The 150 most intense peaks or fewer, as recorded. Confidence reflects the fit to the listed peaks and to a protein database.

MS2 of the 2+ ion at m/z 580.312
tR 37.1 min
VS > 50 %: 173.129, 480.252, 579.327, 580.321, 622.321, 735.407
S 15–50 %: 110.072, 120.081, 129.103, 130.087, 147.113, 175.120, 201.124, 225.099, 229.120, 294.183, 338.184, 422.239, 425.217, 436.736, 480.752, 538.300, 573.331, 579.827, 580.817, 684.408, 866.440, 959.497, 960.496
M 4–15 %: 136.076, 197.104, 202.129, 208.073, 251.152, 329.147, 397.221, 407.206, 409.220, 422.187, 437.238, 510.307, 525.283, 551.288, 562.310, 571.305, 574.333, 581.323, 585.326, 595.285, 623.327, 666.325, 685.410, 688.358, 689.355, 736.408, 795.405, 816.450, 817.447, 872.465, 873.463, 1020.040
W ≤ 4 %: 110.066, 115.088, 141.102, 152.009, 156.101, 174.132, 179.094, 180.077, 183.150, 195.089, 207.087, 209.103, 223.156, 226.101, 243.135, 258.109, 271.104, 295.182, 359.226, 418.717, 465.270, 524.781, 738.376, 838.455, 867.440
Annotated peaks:
- 147.113: y1 +K
- 294.183: y2 +F
- 422.239: y4 +GA
- 551.288: y5 +E
- 622.321: y6 +A
- 735.407: y7 +I
- 872.465: y8 +H
- 436.736: y8(2+)
- 959.497: y9 +S
- 480.252: y9(2+)
- 201.124: b2 +SI
- 425.217: b4 +SH
- 538.300: b5 +I
- 738.376: b7 +AE
- 795.405: b8 +G
- 866.440: b9 +A
- 129.103: y1-H2O
- 130.087: y1-NH3
- 407.206: b4-H2O
- 173.129: a2
- 397.221: a4
- 510.307: a5
- 571.305: precursor-H2O(2+)
- 197.104: SH-CO internal
- 207.087: SH-H2O internal
- 223.156: HI-CO internal
- 225.099: SH internal
- 251.152: HI internal
- 258.109: AEG internal
- 329.147: AEGA internal
- 338.184: ISH internal
- 409.220: SHIA internal
- 110.072: imm. H
- 120.081: imm. F
- 174.132: a2 iso1
- 202.129: b2 iso1
- 226.101: SH internal iso1
- 437.238: y8(2+) iso1
- 480.752: y9(2+) iso1
- 623.327: y6 iso1
- 736.408: y7 iso1
- 867.440: b9 iso1
- 873.463: y8 iso1
- 960.496: y9 iso1
Peptide: SISHIAEGAFK
Probability: 99%
PTMs: none
Chemical formula: C52H82N14O16
Matched intensity: 66%
Bond coverage: 9 of 10
Protein match: Leucine-rich repeats and immunoglobulin-like domains protein 1 (LRIG1, Q96JA1)
Taxon: Homo sapiens
Order not shown by the fragments: S1-I2

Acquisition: The material is from Homo sapiens. Fragmentation type: HCD.